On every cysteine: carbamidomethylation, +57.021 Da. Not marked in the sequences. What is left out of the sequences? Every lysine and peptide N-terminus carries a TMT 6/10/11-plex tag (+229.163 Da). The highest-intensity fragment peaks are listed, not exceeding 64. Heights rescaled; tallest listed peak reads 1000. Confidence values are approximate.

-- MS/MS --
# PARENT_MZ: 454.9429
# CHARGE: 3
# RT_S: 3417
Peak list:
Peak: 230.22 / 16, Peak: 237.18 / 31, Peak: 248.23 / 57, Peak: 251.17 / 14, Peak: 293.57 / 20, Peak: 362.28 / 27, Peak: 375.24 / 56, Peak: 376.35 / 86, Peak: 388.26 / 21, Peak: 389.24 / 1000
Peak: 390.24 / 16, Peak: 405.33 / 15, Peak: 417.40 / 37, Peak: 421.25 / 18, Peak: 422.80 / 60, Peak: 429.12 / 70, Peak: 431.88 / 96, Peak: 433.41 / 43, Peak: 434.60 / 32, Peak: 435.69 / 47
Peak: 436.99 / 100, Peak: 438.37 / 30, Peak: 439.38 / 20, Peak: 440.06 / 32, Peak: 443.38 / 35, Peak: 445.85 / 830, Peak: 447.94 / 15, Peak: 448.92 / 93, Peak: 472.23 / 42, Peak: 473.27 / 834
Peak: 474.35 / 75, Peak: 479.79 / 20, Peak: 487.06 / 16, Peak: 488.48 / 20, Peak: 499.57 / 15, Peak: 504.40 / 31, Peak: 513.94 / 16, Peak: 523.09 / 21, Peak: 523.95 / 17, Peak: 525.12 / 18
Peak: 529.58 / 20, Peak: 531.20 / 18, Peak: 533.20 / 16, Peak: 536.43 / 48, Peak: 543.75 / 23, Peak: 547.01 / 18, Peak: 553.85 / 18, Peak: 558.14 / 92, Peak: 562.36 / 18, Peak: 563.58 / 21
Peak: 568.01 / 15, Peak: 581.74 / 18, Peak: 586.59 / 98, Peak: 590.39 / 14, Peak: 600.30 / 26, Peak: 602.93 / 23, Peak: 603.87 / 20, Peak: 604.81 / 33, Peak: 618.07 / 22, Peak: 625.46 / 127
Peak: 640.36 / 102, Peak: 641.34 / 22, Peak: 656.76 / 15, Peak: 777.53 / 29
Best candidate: EDRFIPK (moderate)
Measured neutral mass: 1361.807 Da
Peak identities:
376.35: y1
473.27: y2
586.59: y3
777.53: b4
389.24: b4(2+)
436.99: b5-18(2+) or y5-17(2+)
448.92: parent-18(3+)

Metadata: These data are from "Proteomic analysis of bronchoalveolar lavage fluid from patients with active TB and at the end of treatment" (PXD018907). Sampled organism(s): Homo sapiens. Sample details: material: bronchoalveolar lavage fluid supernatant; mixed groups: active TB pretreatment and end of treatment in one TMT set; extract: albumin and IgG depleted, C18 StageTip fractionated peptides; fraction: fraction 8. Protein cleavage by trypsin. The instrument was Orbitrap Fusion Lumos, and the fragmentation method was CID. Expect fragment mass errors of up to 0.5 m/z.